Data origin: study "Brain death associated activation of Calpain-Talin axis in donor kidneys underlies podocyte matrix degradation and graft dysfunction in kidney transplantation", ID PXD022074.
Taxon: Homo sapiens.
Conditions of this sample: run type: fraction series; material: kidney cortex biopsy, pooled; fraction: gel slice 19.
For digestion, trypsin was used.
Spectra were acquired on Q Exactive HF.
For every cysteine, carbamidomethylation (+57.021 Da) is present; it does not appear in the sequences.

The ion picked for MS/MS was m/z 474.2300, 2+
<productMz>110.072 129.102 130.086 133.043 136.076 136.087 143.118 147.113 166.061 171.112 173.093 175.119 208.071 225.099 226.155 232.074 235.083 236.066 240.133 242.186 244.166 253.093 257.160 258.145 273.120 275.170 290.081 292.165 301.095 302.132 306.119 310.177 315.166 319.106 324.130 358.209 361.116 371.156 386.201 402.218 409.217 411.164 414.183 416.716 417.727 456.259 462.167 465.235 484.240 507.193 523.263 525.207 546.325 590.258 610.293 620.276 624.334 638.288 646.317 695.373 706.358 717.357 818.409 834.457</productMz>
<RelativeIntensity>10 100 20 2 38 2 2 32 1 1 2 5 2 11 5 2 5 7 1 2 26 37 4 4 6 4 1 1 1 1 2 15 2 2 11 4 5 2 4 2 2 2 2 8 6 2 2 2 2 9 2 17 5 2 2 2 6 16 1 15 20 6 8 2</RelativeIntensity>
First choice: DHASNIYK
Assignment confidence: very likely, 90%
Mods: none
Formula: C41H62N12O14
Theoretical neutral mass: 946.4508 Da
Error: -5.7 ppm
Explained intensity: 71%
Bonds covered: 7 of 7
Order not shown by the fragments: none
Annotation: 147.113 y1, 310.177 y2, 624.334 y5, 695.373 y6, 416.716 y7^2, 253.093 b2, 324.130 b3, 411.164 b4, 525.207 b5, 638.288 b6, 129.102 y1-18, 130.086 y1-17, 292.165 y2-18, 235.083 b2-18, 306.119 b3-18, 507.193 b5-18, 620.276 b6-18, 225.099 a2, 610.293 a6, 465.235 precursor-18^2, 273.120 internal ASN, 315.166 internal SNI, 386.201 internal ASNI, 110.072 immonium H, 136.076 immonium Y